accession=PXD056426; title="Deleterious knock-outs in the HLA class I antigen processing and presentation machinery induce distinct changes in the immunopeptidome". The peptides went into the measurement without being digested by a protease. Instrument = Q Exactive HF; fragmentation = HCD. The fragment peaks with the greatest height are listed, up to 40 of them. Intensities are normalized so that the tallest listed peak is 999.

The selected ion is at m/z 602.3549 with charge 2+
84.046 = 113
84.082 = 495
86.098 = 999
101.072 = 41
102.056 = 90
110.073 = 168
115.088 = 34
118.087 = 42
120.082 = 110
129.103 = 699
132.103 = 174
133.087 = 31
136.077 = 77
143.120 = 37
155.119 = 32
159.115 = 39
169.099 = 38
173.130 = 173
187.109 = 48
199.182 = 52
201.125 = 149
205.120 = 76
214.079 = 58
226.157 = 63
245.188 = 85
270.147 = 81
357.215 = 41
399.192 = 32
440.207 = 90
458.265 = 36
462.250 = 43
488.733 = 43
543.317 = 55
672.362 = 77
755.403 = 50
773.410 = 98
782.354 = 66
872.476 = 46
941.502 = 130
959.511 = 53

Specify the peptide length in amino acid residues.
The peptide is 11 residues long.

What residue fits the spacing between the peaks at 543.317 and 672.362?
The match is glutamate (E): gap 129.045, residue mass 129.043.

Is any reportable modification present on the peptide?
No.

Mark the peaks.
132.103 [y1 +L] | 245.188 [y2 +I] | 357.215 [b3 +KEV] | 543.317 [b5 +SV] | 672.362 [b6 +E] | 773.410 [b7 +T] | 872.476 [b8 +V] | 959.511 [b9 +S] | 755.403 [b7-H2O] | 941.502 [b9-H2O] | 84.046 [immonium E-H2O] | 84.082 [immonium K-NH3] | 86.098 [immonium L/I] | 102.056 [immonium E]

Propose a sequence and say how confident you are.
  KEVSVETVSIL | 90%

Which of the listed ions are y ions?
y1 and y2.

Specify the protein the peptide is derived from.
A-kinase anchor protein 12 (AKAP12, Q02952), residues 1248 to 1258.

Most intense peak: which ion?
m/z 86.098 is identified as immonium L/I, representing the immonium ion of leucine or isoleucine.